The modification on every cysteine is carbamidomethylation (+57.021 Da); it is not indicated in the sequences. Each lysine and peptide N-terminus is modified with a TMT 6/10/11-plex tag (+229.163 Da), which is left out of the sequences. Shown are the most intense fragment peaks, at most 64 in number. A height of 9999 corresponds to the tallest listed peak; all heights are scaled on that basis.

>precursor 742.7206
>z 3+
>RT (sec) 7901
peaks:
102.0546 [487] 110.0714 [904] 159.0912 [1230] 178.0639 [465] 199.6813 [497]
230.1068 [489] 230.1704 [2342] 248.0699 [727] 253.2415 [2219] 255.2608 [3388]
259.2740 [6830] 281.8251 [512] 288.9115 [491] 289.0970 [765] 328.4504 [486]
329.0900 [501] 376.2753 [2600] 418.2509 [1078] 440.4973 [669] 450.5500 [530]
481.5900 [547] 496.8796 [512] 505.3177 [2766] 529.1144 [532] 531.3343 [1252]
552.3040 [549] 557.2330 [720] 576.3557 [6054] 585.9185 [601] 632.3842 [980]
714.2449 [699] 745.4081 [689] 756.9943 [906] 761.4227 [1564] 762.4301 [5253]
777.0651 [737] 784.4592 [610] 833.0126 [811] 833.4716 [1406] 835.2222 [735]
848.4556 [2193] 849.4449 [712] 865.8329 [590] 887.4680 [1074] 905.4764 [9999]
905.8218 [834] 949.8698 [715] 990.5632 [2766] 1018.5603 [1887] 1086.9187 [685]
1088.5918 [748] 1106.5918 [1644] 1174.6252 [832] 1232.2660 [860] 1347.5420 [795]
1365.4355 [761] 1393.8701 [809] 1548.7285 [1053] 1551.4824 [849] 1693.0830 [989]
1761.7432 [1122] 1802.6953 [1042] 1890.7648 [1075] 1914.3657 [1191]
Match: TSITESGISCQAWAEK
How sure: very strong, 99%
Modified residues: only the fixed ones; Elemental formula: C90[13C]8H158N22[15N]2O32S; Precursor error: -0.2 ppm; Matched intensity: 52%; Bonds covered: 12 of 15; Source protein: Plasminogen (MGAL_10B026078, A0A8B6ERH6); Observed mass: 2225.140 Da
Peak identities:
* 102.0546 = Imm-E
* 159.0912 = Imm-W
* 230.1704 = cleaved tag
* 248.0699 = int SC
* 289.0970 = int CQ
* 376.2753 = y1
* 418.2509 = b2
* 505.3177 = y2
* 531.3343 = b3
* 576.3557 = y3
* 632.3842 = b4
* 745.4081 = y4-NH3
* 761.4227 = b5
* 762.4301 = y4
* 833.4716 = y5
* 848.4556 = b6
* 887.4680 = b7-H2O
* 905.4764 = b7
* 990.5632 = a8
* 1018.5603 = b8

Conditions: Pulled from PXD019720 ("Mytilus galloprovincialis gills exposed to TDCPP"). Organism(s): Mytilus galloprovincialis. The sample: run type: fraction series; material: gills; mixed conditions: control, solvent control (acetone) and TDCPP 10 µg/L at 7 and 28 days; extract: high pH reversed-phase peptide fraction; fraction: fraction 5. The protease here was trypsin. Source instrument: LTQ Orbitrap Elite.